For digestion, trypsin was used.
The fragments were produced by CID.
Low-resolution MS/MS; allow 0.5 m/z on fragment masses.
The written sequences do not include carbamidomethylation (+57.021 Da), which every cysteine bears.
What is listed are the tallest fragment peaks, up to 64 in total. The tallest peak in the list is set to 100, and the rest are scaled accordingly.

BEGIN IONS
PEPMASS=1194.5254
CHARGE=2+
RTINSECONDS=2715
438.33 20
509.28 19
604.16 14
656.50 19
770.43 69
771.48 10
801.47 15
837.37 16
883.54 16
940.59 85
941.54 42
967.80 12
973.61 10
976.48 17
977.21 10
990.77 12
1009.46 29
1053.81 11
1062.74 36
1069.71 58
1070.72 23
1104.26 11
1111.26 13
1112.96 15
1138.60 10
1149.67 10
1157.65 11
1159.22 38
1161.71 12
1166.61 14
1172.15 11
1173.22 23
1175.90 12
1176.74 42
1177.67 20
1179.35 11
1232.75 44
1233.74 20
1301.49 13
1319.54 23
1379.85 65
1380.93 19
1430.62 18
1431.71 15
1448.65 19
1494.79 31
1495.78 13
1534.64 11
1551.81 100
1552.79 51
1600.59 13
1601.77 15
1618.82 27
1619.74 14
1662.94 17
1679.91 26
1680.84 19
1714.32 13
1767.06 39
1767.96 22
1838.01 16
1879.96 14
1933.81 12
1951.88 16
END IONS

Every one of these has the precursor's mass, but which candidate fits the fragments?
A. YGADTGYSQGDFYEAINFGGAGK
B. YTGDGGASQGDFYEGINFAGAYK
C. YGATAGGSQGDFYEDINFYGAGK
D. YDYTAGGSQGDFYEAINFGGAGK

Chosen: B (YTGDGGASQGDFYEGINFAGAYK). Number of matched b and y ions: 2 for A, 24 for B, 1 for C and 2 for D.

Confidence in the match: 99%
Annotation: 438.33 -> y4, 509.28 -> y5, 656.50 -> y6, 770.43 -> y7, 771.48 -> y7 isotope, 837.37 -> b9, 883.54 -> y8, 940.59 -> y9, 941.54 -> y9 isotope, 976.48 -> y19^2, 1009.46 -> b11, 1062.74 -> y21^2, 1069.71 -> y10, 1070.72 -> y10 isotope, 1104.26 -> y22-18^2, 1138.60 -> b12-18, 1232.75 -> y11, 1233.74 -> y11 isotope, 1319.54 -> b13, 1379.85 -> y12, 1380.93 -> y12 isotope, 1430.62 -> b14-18, 1431.71 -> b14-18 isotope, 1448.65 -> b14, 1494.79 -> y13, 1495.78 -> y13 isotope, 1551.81 -> y14, 1552.79 -> y14 isotope, 1601.77 -> b16-17, 1618.82 -> b16, 1619.74 -> b16 isotope, 1679.91 -> y15, 1680.84 -> y15 isotope, 1767.06 -> y16, 1767.96 -> y16 isotope, 1838.01 -> y17, 1879.96 -> b18, 1933.81 -> b19-17, 1951.88 -> y19